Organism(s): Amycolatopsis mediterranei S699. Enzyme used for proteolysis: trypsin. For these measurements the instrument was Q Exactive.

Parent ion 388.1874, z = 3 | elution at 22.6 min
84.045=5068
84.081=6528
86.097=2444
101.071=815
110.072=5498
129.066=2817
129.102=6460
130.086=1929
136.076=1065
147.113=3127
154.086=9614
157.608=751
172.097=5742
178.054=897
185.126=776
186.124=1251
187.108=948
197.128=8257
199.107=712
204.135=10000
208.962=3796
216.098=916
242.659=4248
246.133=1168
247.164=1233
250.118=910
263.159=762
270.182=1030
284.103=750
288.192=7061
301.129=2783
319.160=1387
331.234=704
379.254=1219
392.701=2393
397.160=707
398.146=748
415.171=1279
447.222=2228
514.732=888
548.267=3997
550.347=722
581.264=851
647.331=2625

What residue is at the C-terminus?
K, lysine.

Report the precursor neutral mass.
Multiplying (m/z − 1.00728) by 3 gives a neutral mass of 1161.540 Da.

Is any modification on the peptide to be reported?
No modifications to list.

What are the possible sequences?
1) TNYHVTGADGK	very high, 99%

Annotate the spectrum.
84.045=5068 unassigned
84.081=6528 immonium K-NH3
86.097=2444 unassigned
101.071=815 unassigned
110.072=5498 immonium H
129.066=2817 unassigned
129.102=6460 y1-H2O
130.086=1929 y1-NH3
136.076=1065 immonium Y
147.113=3127 y1
154.086=9614 unassigned
157.608=751 unassigned
172.097=5742 unassigned
178.054=897 unassigned
185.126=776 unassigned
186.124=1251 y2-H2O
187.108=948 y2-NH3
197.128=8257 unassigned
199.107=712 unassigned
204.135=10000 y2
208.962=3796 unassigned
216.098=916 b2
242.659=4248 unassigned
246.133=1168 unassigned
247.164=1233 unassigned
250.118=910 unassigned
263.159=762 unassigned
270.182=1030 unassigned
284.103=750 unassigned
288.192=7061 unassigned
301.129=2783 unassigned
319.160=1387 y3
331.234=704 unassigned
379.254=1219 unassigned
392.701=2393 y8++
397.160=707 unassigned
398.146=748 unassigned
415.171=1279 internal NYH
447.222=2228 y5
514.732=888 unassigned
548.267=3997 y6
550.347=722 unassigned
581.264=851 unassigned
647.331=2625 y7

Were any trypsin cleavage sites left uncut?
No site was missed.

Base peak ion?
The peak at m/z 204.135 is the ion y2, which here means the last 2 residues (GK), charge 1+.